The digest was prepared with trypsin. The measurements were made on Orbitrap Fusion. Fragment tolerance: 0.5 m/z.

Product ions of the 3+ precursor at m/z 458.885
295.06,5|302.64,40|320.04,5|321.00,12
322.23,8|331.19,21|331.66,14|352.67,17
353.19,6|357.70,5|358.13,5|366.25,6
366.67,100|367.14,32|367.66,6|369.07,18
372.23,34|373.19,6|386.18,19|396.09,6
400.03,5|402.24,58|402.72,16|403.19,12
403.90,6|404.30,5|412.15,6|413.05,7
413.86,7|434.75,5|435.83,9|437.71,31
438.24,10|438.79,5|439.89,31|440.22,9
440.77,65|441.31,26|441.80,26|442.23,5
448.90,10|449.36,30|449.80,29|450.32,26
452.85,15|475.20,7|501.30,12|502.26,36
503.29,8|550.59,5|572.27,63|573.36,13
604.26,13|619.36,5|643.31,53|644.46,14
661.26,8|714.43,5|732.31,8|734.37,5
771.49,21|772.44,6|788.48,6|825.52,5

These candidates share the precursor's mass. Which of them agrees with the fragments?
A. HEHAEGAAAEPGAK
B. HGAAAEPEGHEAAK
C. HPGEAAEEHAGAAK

Candidate A, HEHAEGAAAEPGAK. Compare the matched b and y ions: 23 for A, 1 for B and 2 for C.

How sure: 0.99
Ion assignments: 302.64 is b5(2+); 331.19 is b6(2+); 366.67 is b7(2+); 372.23 is y4; 373.19 is y4 13C; 386.18 is y9(2+) or b3-18; 402.24 is b8(2+); 437.71 is b9(2+); 475.20 is b4; 501.30 is y5; 502.26 is b10(2+); 572.27 is y6; 573.36 is y6 13C; 604.26 is b5; 619.36 is y13(2+); 643.31 is y7; 644.46 is y7 13C; 661.26 is b6; 714.43 is y8; 732.31 is b7; 771.49 is y9; 772.44 is y9 13C